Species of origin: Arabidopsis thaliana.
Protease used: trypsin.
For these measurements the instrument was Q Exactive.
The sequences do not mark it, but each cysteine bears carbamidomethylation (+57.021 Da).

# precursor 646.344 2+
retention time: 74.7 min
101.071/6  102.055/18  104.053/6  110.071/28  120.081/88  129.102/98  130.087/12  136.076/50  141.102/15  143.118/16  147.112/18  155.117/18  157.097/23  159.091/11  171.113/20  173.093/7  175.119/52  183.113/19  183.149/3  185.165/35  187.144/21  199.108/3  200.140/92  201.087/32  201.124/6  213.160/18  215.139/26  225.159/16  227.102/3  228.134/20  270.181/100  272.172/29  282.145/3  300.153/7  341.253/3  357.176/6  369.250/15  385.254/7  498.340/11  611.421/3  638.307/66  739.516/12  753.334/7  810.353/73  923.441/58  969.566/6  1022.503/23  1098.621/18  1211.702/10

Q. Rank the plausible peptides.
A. GVIVLGDAFNMR
Confidence: 99%

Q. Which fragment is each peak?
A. y1 = 175.119 | y5 = 638.307 | y6 = 753.334 | y7 = 810.353 | y8 = 923.441 | y9 = 1022.503 | b2 = 157.097 | b3 = 270.181 | b4 = 369.250 | a2 = 129.102 | a4 = 341.253 | LG-CO internal = 143.118 | LG internal = 171.113 | VI-CO internal = 185.165 | VI internal = 213.160 | LGDA internal = 357.176 | imm. M = 104.053 | imm. F = 120.081

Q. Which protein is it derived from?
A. Squalene epoxidase 6 (SQE6, O65402), residues 330 to 341; the same sequence is also encoded elsewhere (other genes: 11).

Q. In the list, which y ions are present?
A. y1, y5, y6, y7, y8 and y9.

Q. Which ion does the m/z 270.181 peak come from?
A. That peak, m/z 270.181, is b3: the first 3 residues (GVI), charge 1+.

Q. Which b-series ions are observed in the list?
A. b2, b3 and b4.